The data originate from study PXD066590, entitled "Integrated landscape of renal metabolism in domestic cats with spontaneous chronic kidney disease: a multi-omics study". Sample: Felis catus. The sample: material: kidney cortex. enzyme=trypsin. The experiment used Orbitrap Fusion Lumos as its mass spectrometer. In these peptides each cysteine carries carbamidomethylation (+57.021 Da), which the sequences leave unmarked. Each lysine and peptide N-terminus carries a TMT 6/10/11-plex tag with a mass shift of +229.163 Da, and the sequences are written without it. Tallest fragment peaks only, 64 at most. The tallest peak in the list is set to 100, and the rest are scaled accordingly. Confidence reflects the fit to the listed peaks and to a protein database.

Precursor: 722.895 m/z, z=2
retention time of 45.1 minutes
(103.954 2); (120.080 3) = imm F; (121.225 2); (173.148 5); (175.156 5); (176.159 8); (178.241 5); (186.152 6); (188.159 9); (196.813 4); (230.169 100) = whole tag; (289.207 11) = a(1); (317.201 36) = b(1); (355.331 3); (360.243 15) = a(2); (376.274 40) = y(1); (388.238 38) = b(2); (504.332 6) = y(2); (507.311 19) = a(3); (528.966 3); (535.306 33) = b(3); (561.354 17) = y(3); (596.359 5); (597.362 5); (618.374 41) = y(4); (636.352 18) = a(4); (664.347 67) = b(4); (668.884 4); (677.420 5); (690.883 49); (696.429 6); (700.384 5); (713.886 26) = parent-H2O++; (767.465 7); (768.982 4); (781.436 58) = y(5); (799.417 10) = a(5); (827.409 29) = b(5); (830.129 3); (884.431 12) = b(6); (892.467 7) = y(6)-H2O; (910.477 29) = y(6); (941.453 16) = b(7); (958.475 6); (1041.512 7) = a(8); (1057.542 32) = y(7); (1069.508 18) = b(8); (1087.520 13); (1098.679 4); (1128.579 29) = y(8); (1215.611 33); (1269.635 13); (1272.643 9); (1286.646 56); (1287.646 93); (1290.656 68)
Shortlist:
  SAFEYGGQK | 99%
PTMs: only the fixed ones; Formula: C60[13C]8H103N13[15N]2O19; Theoretical neutral mass: 1443.7764 Da; Backbone bonds with an ion: 8 of 8; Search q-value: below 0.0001; Protein match: Multifunctional fusion protein (ALDH4A1, A0ABI7YPM2); Residues: 339-347; Organism: Felis catus; Neutral mass: 1443.775 Da; Order not shown by the fragments: none